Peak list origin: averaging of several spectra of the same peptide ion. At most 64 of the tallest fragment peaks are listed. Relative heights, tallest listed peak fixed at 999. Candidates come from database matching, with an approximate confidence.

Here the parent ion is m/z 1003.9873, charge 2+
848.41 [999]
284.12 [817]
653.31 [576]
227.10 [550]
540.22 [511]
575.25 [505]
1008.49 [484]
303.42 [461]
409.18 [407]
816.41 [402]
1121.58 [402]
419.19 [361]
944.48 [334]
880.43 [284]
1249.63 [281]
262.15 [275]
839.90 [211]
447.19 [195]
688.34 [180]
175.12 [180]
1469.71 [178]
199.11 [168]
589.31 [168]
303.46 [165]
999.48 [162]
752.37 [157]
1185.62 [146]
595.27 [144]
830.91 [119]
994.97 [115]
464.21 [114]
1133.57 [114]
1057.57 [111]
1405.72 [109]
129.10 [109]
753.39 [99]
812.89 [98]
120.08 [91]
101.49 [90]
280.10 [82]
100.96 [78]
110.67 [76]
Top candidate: Q[Gln->pyro-Glu]TVPEGYQLQQVLMM[Oxidation]SR
Chance of being right: 0.90
Competing matches: Q[Gln->pyro-Glu]TVPEGYQLQQVLM[Oxidation]MSR (0.05)
Share of listed intensity explained: 76%; Order taken from the database: Q1-V3, P4-E5
Peak labels, assuming the first: y14++ at 848.41; internal PEG at 284.12; y5 at 653.31; internal PE at 227.10; y4 at 540.22; internal PEGYQ at 575.25; y8 at 1008.49; y3 at 409.18; y14-CH4SO++ at 816.41; y9 at 1121.58; y7 at 880.43; y10 at 1249.63; y2 at 262.15; y14-NH3++ at 839.90; internal PEGY at 447.19; y1 at 175.12; y12 at 1469.71; internal PE-CO at 199.11; y5-CH4SO at 589.31; b9 at 999.48; y6 at 752.37; b6 at 595.27; prec-H2O++ at 994.97; y9-CH4SO at 1057.57; y12-CH4SO at 1405.72; y6 M+1 at 753.39

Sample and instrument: Origin (species): Escherichia coli. Precursor fragmentation: HCD.